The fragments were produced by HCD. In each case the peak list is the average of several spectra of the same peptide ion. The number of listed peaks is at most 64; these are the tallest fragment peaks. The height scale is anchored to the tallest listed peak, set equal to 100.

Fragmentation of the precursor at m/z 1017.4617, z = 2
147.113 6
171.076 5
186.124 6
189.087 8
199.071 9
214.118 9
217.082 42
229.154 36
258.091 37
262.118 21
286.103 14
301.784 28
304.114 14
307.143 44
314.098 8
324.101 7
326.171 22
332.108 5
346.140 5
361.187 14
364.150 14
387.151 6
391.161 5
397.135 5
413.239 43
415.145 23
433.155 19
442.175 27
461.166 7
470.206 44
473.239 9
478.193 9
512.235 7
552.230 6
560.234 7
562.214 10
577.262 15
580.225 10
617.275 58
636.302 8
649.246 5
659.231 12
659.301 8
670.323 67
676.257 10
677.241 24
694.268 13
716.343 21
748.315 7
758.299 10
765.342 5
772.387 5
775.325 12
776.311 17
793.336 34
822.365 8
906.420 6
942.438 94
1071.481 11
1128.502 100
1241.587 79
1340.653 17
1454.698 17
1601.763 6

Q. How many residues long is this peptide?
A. Residues: 17.

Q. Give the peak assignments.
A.
mz,ion
147.113,y1+
186.124,int(NV-CO)
189.087,a2+
199.071,b2-H2O+
214.118,int(NV)
217.082,b2+
262.118,int(FN)
286.103,b3-H2O+
304.114,b3+
307.143,y2+
314.098,int(DSE-H2O)
324.101,int(YC[+57.0215])
326.171,int(PEV)
332.108,int(DSE)
346.140,int(SEF-H2O)
361.187,int(FNV)
364.150,int(SEF)
391.161,int(EFN)
415.145,b4-H2O+
433.155,b4+
470.206,y3+
473.239,int(PEVF)
478.193,int(SEFN)
552.230,a5+
562.214,b5-H2O+
580.225,b5+
617.275,y4+
636.302,int(PEVFY)
676.257,b6-H2O+
677.241,b6-NH3+
694.268,b6+
716.343,y5+
765.342,a7+
775.325,b7-H2O+
776.311,b7-NH3+
793.336,b7+
906.420,b8+
942.438,y7+
1071.481,y8+
1128.502,y9+
1241.587,y10+
1340.653,y11+
1454.698,y12+
1601.763,y13+

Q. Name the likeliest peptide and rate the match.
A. TDSEFNVIGEPEVFYC[+57.0215]K (prob. 0.99)

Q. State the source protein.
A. Exodeoxyribonuclease I (sbcB, P04995), residues 36 to 52.

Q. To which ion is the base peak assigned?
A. The m/z 1128.502 peak is y9+, meaning the last 9 residues (GEPEVFYCK), charge 1+.

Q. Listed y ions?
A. y1, y2, y3, y4, y5, y7, y8, y9, y10, y11, y12 and y13.

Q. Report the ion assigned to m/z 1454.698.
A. The peak at m/z 1454.698 belongs to y12+, i.e. the last 12 residues (NVIGEPEVFYCK), charge 1+.